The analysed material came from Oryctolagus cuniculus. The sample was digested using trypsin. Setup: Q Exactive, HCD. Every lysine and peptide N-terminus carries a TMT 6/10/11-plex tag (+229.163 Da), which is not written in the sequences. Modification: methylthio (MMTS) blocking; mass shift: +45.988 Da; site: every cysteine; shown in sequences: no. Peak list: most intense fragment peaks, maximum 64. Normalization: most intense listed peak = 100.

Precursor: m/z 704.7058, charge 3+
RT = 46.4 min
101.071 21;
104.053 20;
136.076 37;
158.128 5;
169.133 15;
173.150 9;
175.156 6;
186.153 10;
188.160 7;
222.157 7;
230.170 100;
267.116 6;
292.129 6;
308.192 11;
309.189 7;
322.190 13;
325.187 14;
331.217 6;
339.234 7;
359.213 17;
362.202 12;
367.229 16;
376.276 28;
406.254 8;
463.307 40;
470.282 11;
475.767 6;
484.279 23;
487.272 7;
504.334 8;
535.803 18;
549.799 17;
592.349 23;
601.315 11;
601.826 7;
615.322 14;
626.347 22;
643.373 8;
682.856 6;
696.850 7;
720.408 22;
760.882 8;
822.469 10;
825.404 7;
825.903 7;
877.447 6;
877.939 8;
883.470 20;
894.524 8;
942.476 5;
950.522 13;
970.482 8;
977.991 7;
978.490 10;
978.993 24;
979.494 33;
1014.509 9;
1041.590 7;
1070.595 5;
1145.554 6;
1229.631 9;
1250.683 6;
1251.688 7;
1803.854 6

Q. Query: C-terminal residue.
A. That is lysine (K).

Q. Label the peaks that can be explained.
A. y1 376.28 | y2 463.31 | y3 592.35 | y4 720.41 | y5 883.47 | y6 1014.51 | y7 1145.55 | y12(2+) 877.45 | b1 359.21 | b2 487.27 | b3 643.37 | b3(2+) 322.19 | b6(2+) 484.28 | b7(2+) 549.80 | b8 1229.63 | b8(2+) 615.32 | b9(2+) 696.85 | b10(2+) 760.88 | b11(2+) 825.40 | b3-NH3 626.35 | b4-NH3(2+) 362.20 | b5-NH3 822.47 | b6-NH3 950.52 | b6-NH3(2+) 475.77 | a1 331.22 | int(YQ) 292.13 | int(PVQ) 325.19 | immonium Q 101.07 | immonium M 104.05 | immonium Y 136.08 | tag ion 230.17 | b11(2+) iso1 825.90

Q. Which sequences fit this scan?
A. EQRPVQMMYQESK (prob. 0.99)